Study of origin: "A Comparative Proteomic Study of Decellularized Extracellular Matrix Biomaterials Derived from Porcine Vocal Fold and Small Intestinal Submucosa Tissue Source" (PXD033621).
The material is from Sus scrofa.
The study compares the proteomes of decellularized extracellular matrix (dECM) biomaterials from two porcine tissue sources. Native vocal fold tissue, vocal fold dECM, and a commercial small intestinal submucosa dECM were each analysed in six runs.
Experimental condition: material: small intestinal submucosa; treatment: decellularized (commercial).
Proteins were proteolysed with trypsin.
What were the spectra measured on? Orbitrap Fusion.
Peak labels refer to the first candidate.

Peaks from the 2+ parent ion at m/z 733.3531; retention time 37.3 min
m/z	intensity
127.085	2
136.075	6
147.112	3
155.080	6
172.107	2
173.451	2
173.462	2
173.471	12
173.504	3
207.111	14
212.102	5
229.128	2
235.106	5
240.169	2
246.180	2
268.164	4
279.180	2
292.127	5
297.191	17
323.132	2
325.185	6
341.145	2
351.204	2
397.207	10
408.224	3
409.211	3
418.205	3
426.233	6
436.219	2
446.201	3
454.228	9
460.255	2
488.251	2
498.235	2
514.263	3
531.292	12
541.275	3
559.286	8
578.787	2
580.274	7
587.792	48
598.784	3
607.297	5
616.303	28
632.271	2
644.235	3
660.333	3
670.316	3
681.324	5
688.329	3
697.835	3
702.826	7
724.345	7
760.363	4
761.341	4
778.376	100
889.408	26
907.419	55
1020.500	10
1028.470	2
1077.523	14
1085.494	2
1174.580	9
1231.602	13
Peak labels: 147.112 -> y1 +K | 246.180 -> y2 +V | 409.211 -> y3 +M(diox) | 580.274 -> y5 +GN | 681.324 -> y6 +T | 778.376 -> y7 +P | 907.419 -> y8 +E | 1020.500 -> y9 +I | 1077.523 -> y10 +G | 1174.580 -> y11 +P | 587.792 -> y11++ | 1231.602 -> y12 +G | 616.303 -> y12++ | 697.835 -> y13++ +Y | 235.106 -> b2 +AY | 292.127 -> b3 +G | 446.201 -> b5 +PG | 559.286 -> b6 +I | 688.329 -> b7 +E | 760.363 -> y7-H2O | 761.341 -> y7-NH3 | 889.408 -> y8-H2O | 578.787 -> y11-H2O++ | 607.297 -> y12-H2O++ | 541.275 -> b6-H2O | 670.316 -> b7-H2O | 207.111 -> a2 | 418.205 -> a5 | 531.292 -> a6 | 660.333 -> a7 | 724.345 -> precursor-H2O++ | 127.085 -> internal GP-CO | 155.080 -> internal GP | 212.102 -> internal GPG | 268.164 -> internal PGI | 325.185 -> internal GPGI | 397.207 -> internal PGIE | 632.271 -> internal PTGNM(diox)V | 136.075 -> imm Y
Best match: AYGPGIEPTGNM(diox)VK (very likely, 90%)
Chemical formula: C63H100N16O22S
Calculated mass: 1464.6919 Da
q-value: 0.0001
Observed mass: 1464.692 Da
Order not shown by the fragments: G10-N11